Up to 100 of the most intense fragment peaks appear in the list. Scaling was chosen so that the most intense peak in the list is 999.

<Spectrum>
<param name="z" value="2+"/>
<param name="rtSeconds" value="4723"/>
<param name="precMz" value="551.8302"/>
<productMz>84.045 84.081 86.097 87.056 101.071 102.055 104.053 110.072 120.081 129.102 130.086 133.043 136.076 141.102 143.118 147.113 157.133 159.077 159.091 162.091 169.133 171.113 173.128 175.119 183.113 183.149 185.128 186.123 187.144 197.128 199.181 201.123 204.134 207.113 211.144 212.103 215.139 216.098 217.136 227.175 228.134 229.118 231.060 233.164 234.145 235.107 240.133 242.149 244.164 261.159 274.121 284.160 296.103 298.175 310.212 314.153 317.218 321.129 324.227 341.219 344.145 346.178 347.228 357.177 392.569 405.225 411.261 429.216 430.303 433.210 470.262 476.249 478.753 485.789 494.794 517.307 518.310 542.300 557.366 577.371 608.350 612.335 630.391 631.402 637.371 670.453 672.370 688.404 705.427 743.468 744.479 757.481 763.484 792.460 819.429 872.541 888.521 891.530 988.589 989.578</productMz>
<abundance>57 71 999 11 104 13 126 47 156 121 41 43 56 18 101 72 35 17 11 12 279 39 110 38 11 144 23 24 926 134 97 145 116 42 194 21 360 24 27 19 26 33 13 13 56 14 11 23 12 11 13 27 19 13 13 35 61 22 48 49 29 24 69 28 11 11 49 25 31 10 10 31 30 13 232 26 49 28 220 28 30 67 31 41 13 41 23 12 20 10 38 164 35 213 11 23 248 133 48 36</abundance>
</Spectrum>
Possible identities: {"TLMSLPIISK": "99%"}
PTMs: none
Elemental formula: C50H91N11O14S
Matched intensity: 55%
Bond coverage: 7 of 9
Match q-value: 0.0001
Protein match: Uncharacterized protein (GL50803_009183, A8BEW2)
Order not fixed by the main ion series: T1-L2, P6-I7
Ion assignments: 86.097 = imm. L/I; 187.144 = a2; 215.139 = b2; 888.521 = y8; 557.366 = y5; 757.481 = y7; 201.123 = internal SL; 197.128 = b2-H2O; 104.053 = imm. M; 129.102 = y1-H2O; 173.128 = internal SL-CO; 199.181 = internal II-CO; 147.113 = y1; 84.081 = imm. K-NH3; 347.228 = y3; 234.145 = y2; 411.261 = internal SLPI; 324.227 = internal LPI; 670.453 = y6; 130.086 = y1-NH3; 429.216 = internal MSLP; 346.178 = b3; 227.175 = internal II; 298.175 = internal SLP; 183.113 = internal SL-H2O; 433.210 = b4
Looks chimeric with: LPVSQFLLGK [z=2] - 204.134 = y2; 211.144 = b2; 310.212 = b3; 317.218 = y3; 430.303 = y4; 577.371 = y5; 672.370 = b6; 705.427 = y6; 792.460 = y7; 891.530 = y8

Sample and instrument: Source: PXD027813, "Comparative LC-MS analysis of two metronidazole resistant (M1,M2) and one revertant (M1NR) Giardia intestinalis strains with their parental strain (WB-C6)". Sampled organism(s): Giardia lamblia ATCC 50803. Recorded for this sample: material: trophozoite cells; medium: TYI-S-33; strain: WB-C6; genotype: parental, metronidazole sensitive. Digestion of the proteins employed trypsin. Instrument = Q Exactive Plus; fragmentation = HCD.